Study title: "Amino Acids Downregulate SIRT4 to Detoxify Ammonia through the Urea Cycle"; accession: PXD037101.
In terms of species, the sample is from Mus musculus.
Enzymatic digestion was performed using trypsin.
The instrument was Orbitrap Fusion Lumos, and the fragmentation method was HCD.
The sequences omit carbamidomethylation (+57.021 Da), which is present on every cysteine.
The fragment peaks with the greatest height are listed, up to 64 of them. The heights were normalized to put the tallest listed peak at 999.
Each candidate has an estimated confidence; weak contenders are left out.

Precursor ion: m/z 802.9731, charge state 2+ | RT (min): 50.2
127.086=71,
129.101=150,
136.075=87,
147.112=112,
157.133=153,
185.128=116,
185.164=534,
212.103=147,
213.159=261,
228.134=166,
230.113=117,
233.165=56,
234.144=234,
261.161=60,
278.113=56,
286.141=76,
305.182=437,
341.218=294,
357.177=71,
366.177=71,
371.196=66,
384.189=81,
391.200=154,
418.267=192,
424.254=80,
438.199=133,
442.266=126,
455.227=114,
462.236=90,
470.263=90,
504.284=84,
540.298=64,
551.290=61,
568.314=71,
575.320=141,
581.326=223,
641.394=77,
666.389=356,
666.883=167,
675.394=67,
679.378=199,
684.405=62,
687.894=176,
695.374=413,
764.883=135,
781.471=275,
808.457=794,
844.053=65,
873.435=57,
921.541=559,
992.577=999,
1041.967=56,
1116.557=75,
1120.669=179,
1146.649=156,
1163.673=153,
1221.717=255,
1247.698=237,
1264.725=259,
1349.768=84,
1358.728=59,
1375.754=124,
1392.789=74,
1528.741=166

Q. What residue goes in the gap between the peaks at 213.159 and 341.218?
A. Measured gap 128.059 versus residue mass 128.059: a match to glutamine (Q).

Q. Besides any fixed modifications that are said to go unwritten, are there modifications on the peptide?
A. Yes, namely carbamylation on K5.

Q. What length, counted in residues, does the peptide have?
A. Number of residues: 14.

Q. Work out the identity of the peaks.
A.
mz,ion
147.11,y1+ +K
234.14,y2+ +S
305.18,y3+ +A
418.27,y4+ +I
581.33,y5+ +Y
695.37,y6+ +N
808.46,y7+ +L
921.54,y8+ +I
992.58,y9+ +A
1163.67,y10+ +K[Carbamyl]
1264.73,y11+ +T
1392.79,y12+ +Q
213.16,b2+ +LV
341.22,b3+ +Q
442.27,b4+ +T
684.41,b6+ +K[Carbamyl]A
129.10,y1-H2O+
1146.65,y10-NH3+
1247.70,y11-NH3+
1375.75,y12-NH3+
687.89,y12-H2O++
424.25,b4-H2O+
666.39,b6-H2O+
185.16,a2+
157.13,AI-CO internal
185.13,AI internal
212.10,QT-H2O internal
228.13,VQ internal
230.11,QT internal
278.11,NY internal
391.20,LNY internal
462.24,NYIA internal
504.28,ILNY internal
136.08,Y immonium

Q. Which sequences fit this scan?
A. LVQTK[Carbamyl]AILNYIASK, fairly confident

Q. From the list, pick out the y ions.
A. y1, y2, y3, y4, y5, y6, y7, y8, y9, y10, y11 and y12.